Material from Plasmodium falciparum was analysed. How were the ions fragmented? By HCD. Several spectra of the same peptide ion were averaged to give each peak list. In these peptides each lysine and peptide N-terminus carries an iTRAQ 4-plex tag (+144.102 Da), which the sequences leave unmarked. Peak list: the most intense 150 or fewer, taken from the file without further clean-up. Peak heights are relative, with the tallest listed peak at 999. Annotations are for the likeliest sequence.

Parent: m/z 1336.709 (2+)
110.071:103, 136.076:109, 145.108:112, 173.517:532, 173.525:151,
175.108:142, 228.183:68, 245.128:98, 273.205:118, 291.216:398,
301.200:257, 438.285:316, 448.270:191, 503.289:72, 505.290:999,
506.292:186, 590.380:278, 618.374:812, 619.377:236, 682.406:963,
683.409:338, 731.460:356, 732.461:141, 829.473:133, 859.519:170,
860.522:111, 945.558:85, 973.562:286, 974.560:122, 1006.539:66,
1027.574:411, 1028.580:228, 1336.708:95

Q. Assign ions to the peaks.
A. 291.216 y(1) +K | 438.285 y(2) +F | 682.406 y(4) +PF | 829.473 y(5) +F | 1027.574 y(7) +PT | 301.200 b(2) +GV | 448.270 b(3) +F | 505.290 b(4) +G | 618.374 b(5) +I | 731.460 b(6) +I | 859.519 b(7) +Q | 973.562 b(8) +N | 273.205 a(2) | 590.380 a(5) | 945.558 a(8) | 1336.708 parent^2 | 245.128 internal-PF | 145.108 cleaved tag | 506.292 b(4) isotope | 619.377 b(5) isotope | 683.409 y(4) isotope | 732.461 b(6) isotope | 860.522 b(7) isotope | 974.560 b(8) isotope | 1028.580 y(7) isotope

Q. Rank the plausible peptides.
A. GVFGIIQNPFENGQPTFPFFK
Certainty: 99%

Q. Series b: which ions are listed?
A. b2, b3, b4, b5, b6, b7 and b8.

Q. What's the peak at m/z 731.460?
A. You are looking at b(6) at m/z 731.460, which corresponds to the first 6 residues (GVFGII), charge 1+.